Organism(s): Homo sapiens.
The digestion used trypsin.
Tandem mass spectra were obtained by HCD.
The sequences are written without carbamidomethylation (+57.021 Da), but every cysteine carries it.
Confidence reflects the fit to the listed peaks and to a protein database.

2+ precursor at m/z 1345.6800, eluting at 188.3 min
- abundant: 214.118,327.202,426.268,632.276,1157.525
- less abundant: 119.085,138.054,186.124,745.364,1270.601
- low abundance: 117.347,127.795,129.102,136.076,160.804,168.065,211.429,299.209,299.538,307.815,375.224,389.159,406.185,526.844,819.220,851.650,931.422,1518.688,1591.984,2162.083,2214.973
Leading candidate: NVLVIGTTGSQTTFLPEGELPECAR selected as M+1 [probable]
Modified residues: only the fixed ones | Molecular formula: C116H189N31O40S | Theoretical neutral mass: 2688.3429 Da | Intensity explained: 74% | Protein: Protein DDI1 homolog 2 (DDI2, Q5TDH0) | Residues: 339-363 | Taxon: Homo sapiens | Neutral mass: 2689.345 Da (M+1 peak) | Order taken from the database: N1-V2, I5-F14, P16-E17, G18-E19, P21-E22, C23-R25
Peak identities: {"y3": 406.185, "y5": 632.276, "y6": 745.364, "y8": 931.422, "y10": 1157.525, "y11": 1270.601, "b2": 214.118, "b3": 327.202, "b4": 426.268, "y3-NH3": 389.159, "a2": 186.124, "a3": 299.209}